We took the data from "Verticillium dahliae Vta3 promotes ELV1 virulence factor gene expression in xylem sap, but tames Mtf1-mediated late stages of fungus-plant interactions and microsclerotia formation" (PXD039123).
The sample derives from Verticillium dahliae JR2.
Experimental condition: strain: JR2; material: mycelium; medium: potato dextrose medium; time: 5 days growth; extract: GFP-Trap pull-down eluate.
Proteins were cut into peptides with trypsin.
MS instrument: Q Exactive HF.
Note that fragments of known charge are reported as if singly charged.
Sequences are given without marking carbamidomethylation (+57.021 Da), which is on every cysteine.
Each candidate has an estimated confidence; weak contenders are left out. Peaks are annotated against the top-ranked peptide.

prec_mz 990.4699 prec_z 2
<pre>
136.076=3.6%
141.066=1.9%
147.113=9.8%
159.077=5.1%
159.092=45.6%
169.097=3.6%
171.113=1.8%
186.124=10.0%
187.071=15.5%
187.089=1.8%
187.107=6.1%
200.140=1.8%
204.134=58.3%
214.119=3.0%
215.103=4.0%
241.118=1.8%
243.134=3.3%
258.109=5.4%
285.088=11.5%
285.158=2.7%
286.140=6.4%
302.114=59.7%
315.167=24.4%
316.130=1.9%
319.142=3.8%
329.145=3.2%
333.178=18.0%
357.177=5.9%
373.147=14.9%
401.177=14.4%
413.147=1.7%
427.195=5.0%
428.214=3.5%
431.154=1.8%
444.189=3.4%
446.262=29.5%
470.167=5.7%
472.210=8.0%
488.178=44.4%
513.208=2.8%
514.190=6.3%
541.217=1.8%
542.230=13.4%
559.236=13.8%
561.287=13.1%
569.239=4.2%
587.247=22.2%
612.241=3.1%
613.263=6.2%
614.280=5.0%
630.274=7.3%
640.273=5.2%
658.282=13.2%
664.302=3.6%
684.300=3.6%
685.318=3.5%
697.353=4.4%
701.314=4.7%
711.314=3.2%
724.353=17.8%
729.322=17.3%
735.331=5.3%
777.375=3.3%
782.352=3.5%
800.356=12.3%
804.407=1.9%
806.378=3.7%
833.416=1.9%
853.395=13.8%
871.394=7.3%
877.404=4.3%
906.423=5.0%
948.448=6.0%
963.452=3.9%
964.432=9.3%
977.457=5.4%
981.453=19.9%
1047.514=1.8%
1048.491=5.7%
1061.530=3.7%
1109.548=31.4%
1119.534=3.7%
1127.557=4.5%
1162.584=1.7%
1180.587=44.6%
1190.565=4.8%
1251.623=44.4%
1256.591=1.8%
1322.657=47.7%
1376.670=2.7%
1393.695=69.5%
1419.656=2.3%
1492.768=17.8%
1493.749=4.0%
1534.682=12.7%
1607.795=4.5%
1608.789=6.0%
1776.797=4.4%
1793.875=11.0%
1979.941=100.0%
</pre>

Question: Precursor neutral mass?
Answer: 1978.925 Da [(m/z − 1.00728) × 2].

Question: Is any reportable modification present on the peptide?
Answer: No, nothing to report.

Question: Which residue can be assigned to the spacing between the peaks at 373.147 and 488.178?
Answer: Measured gap 115.031 versus residue mass 115.027: a match to aspartate (D).

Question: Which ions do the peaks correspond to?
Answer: y1 +K 147.11, y2 +G 204.13, y3 +E 333.18, y4 +L 446.26, y5 +D 561.29, y6 +Y 724.35, y7 +E 853.40, y8 +Q 981.45, y9 +K 1109.55, y10 +A 1180.59, y11 +A 1251.62, y12 +A 1322.66, y13 +A 1393.70, y13^2 697.35, y14 +V 1492.77, y15 +D 1607.80, y15^2 804.41, y16 +W 1793.88, b2 +GE 187.07, b3 +W 373.15, b4 +D 488.18, b5 +V 587.25, b6 +A 658.28, b7 +A 729.32, b8 +A 800.36, b9 +A 871.39, b11 +KQ 1127.56, b12 +E 1256.59, b13 +Y 1419.66, b14 +D 1534.68, b16 +LE 1776.80, y2-H2O 186.12, y2-NH3 187.11, y3-H2O 315.17, y8-NH3 964.43, y10-H2O 1162.58, y13-NH3 1376.67, b4-H2O 470.17, b5-H2O 569.24, b6-H2O 640.27, b7-H2O 711.31, b8-H2O 782.35, a2 159.08, parent 1979.94, internal-VA 171.11, internal-AK 200.14, internal-AAA 214.12, internal-DV 215.10, internal-LE 243.13, internal-QE 258.11, internal-AAAA 285.16, internal-DVA 286.14, internal-WD 302.11, internal-EW 316.13, internal-DVAA 357.18, internal-EWD-H2O 413.15, internal-EWD 431.15, imm(Y) 136.08, imm(W) 159.09, y15 iso1 1608.79

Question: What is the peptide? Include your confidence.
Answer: GEWDVAAAAKQEYDLEGK (prob. 0.99)